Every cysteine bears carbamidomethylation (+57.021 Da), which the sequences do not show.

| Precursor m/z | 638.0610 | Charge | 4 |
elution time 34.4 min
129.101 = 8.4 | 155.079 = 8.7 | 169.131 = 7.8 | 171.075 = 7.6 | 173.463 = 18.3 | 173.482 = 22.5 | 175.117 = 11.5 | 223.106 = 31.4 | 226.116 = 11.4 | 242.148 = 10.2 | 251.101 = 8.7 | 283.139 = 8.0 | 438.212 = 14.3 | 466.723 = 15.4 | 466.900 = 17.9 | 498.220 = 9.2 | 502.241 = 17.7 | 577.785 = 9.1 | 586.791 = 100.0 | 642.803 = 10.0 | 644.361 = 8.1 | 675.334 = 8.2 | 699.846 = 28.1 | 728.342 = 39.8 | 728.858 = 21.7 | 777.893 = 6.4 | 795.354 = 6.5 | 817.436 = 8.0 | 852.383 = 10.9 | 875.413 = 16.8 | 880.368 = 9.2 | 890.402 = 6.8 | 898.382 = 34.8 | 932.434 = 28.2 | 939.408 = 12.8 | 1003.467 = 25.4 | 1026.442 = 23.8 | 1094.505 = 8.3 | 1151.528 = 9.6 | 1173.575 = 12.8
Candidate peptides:
  GDAGP(ox)KGEP(ox)GPVGPQGLAGP(ox)SGEEGKR (confidence 0.35)
Neutral mass: 2548.215 Da
Fragment annotation: 898.382 b(10); 932.434 y(9); 699.846 y(14) 2+; 1003.467 y(10); 466.900 y(14) 3+; 502.241 y(10) 2+; 875.413 y(8); 466.723 y(9) 2+; 438.212 y(8) 2+; 1173.575 y(12); 175.117 y(1); 226.116 int PQ; 242.148 int P(ox)K; 642.803 y(13)-NH3 2+; 1151.528 b(13); 498.220 b(11) 2+; 880.368 b(10)-H2O; 155.079 int GP; 1094.505 b(12); 675.334 y(6); 283.139 int GPQ; 171.075 int GP(ox); 777.893 y(16) 2+

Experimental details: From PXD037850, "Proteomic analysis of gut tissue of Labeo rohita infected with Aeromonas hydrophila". The sample was prepared from Labeo rohita. Experimental condition: material: intestine tissue; treatment: vehicle (PBS injection); time: 48 hours post infection. Enzymatic digestion was performed using trypsin. Instrument used: Orbitrap Fusion. Fragmentation used: HCD.